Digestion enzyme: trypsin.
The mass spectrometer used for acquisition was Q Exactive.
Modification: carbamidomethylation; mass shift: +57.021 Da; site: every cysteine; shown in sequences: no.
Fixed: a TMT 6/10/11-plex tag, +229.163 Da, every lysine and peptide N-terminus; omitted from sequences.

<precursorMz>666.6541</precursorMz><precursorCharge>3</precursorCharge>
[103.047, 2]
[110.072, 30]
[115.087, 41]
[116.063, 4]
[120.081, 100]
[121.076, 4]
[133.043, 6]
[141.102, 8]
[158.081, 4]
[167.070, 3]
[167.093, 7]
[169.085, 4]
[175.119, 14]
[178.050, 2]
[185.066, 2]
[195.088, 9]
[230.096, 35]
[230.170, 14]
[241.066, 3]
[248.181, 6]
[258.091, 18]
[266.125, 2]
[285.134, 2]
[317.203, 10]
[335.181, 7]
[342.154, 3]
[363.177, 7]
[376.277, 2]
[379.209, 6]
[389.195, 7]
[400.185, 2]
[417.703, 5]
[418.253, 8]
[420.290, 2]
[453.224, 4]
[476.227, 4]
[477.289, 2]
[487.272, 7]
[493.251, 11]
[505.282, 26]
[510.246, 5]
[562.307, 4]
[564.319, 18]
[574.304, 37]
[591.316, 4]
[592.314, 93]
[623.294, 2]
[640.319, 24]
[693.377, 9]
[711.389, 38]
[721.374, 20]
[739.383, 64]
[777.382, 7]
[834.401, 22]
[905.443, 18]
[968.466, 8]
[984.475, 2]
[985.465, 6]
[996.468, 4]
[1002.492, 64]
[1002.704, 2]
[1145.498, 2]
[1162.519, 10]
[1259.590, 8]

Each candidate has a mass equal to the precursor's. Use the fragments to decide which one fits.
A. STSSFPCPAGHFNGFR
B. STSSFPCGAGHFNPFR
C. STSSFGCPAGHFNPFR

The answer is A. Matched b and y ions stand at 19 for A, 10 for B and 7 for C.

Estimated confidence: secure
Assignments: Imm-H 110.072, Imm-F 120.081, Imm-C(cam) 133.043, internal-GH-CO 167.093, y1 175.119, internal-GH 195.088, internal-PC-CO 230.096, intact tag 230.170, internal-PC 258.091, internal-AGH 266.125, internal-HF 285.134, b1 317.203, internal-GHF 342.154, internal-PAGH 363.177, y3 379.209, y6²⁺ 389.195, y7²⁺ 417.703, b2 418.253, y8²⁺ 453.224, y4-NH3 476.227, a3 477.289, b3-H2O 487.272, y4 493.251, b3 505.282, internal-PAGHF 510.246, a4 564.319, b4-H2O 574.304, b4 592.314, y5-NH3 623.294, y5 640.319, a5 711.389, b5-H2O 721.374, b5 739.383, y6 777.382, y7 834.401, y8 905.443, a7 968.466, y9-NH3 985.465, b7 996.468, y9 1002.492, y10-NH3 1145.498, y10 1162.519, y11 1259.590